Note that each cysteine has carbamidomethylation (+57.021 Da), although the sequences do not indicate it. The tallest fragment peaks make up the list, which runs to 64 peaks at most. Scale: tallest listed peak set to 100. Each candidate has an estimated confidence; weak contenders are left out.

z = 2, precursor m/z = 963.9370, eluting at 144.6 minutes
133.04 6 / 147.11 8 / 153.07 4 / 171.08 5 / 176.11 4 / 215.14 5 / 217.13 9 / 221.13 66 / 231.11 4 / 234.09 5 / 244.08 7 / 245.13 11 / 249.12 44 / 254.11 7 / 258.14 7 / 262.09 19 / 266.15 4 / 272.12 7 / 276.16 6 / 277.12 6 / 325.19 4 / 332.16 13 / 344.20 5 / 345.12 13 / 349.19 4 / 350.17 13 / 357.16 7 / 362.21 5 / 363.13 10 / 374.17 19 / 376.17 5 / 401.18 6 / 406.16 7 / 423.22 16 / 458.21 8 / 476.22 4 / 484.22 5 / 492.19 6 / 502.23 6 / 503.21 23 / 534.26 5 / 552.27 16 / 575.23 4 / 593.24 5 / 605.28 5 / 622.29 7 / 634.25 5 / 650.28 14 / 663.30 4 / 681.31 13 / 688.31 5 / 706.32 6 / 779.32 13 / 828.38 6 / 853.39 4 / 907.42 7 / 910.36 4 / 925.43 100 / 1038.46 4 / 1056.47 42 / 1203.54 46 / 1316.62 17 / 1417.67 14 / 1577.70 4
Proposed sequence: TFTCTLFMPFEEFEK
Match probability: 99%
Modifications: only the fixed ones
Calculated monoisotopic mass: 1925.8580 Da
Mass error: +0.8 ppm
Intensity explained: 87%
Labelled peaks:
133.04 Imm-C(cam)
147.11 y(1)
215.14 internal-TL
217.13 internal-PF-CO
221.13 a(2)
231.11 b(2)-H2O
234.09 internal-TC-CO
244.08 internal-TC-H2O
245.13 internal-PF
249.12 b(2)
258.14 y(2)-H2O
262.09 internal-TC
276.16 y(2)
277.12 internal-FE
332.16 b(3)-H2O
344.20 internal-TLF-H2O
345.12 internal-TCT-H2O
350.17 b(3)
362.21 internal-TLF
363.13 internal-TCT
374.17 internal-PFE
376.17 internal-FMP
406.16 internal-FEE
423.22 y(3)
476.22 internal-TCTL
492.19 b(4)-H2O
503.21 internal-PFEE
534.26 y(4)-H2O
552.27 y(4)
593.24 b(5)-H2O
650.28 internal-PFEEF
663.30 y(5)-H2O
681.31 y(5)
706.32 b(6)-H2O
779.32 internal-PFEEFE
828.38 y(6)
853.39 b(7)-H2O
907.42 y(7)-H2O
925.43 y(7)
1038.46 y(8)-H2O
1056.47 y(8)
1203.54 y(9)
1316.62 y(10)
1417.67 y(11)
1577.70 y(12)

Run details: Sample organism: Dicentrarchus labrax. The enzyme used for digestion was trypsin. The spectra were recorded on Q Exactive.